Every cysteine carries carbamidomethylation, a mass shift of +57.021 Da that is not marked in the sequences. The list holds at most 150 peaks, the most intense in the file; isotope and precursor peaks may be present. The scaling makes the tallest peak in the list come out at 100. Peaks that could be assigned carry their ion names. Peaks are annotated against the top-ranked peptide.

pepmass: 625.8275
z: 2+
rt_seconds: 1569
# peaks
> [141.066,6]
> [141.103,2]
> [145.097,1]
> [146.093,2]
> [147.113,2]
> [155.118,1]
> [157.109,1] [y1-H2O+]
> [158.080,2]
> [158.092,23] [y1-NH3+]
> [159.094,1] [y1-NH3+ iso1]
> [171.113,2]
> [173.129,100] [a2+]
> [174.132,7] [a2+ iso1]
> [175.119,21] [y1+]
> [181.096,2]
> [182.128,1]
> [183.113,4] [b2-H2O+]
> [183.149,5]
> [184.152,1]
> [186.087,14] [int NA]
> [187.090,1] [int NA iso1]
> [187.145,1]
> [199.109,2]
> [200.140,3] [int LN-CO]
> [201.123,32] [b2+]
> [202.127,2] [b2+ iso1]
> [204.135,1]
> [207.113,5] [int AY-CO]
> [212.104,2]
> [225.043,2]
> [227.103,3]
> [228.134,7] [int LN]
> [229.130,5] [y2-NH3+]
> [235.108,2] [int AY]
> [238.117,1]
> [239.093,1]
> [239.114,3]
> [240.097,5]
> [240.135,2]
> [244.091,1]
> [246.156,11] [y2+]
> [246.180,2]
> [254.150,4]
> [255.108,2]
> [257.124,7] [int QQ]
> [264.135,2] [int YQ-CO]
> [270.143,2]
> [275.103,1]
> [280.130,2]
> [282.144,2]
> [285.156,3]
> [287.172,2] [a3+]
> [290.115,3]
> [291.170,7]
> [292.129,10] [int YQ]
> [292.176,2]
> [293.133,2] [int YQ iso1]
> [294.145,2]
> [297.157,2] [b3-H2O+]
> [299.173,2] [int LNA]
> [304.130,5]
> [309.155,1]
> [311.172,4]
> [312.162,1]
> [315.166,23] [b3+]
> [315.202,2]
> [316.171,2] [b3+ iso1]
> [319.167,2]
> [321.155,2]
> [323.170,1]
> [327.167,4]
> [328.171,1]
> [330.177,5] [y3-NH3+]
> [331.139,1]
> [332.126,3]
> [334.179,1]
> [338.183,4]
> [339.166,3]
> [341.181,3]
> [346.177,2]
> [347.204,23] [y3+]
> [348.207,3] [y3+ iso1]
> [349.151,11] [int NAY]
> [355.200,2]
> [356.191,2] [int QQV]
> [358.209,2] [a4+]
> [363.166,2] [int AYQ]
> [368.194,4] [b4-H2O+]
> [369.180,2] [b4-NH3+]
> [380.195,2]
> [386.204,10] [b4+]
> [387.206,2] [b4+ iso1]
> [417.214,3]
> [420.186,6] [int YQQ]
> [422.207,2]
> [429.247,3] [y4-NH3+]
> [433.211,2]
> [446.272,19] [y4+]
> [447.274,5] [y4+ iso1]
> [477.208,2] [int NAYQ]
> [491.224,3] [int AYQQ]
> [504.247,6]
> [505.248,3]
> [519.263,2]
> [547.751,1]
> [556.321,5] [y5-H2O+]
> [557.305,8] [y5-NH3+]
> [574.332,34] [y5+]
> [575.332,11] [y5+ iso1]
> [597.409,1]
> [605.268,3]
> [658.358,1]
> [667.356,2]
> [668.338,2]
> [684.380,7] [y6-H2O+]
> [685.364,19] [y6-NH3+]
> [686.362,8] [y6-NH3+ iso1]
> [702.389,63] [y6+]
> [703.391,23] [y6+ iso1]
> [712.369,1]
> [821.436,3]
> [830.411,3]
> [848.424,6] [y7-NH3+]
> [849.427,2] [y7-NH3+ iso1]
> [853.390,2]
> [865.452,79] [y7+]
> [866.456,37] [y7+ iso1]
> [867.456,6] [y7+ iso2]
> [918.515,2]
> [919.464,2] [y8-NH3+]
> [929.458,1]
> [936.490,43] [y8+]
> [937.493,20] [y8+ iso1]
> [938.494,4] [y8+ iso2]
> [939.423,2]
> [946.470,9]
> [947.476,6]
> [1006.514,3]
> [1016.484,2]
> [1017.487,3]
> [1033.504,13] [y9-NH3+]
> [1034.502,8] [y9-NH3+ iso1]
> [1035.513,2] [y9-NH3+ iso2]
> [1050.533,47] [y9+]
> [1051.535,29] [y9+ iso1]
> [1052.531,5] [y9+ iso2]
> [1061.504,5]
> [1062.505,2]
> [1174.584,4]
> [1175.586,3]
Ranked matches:
1) SLNAYQQVTAR | 99%
Formula: C53H87N17O18
Theoretical neutral mass: 1249.6415 Da
Error: -0.8 ppm
Stretches of unproven order: S1-L2

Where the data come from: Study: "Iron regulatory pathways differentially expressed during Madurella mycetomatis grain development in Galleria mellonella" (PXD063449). Sampled organism(s): Madurella mycetomatis. Sample details: strain: MM55; material: mycelia; treatment: iron limitation; time: 7 days; medium: iron-deplete yeast nitrogen base with glucose and glutamine, pH 6.5; extract: SDS lysate, FASP tryptic digest. Digestion: trypsin. MS/MS on Q Exactive, fragmentation by HCD.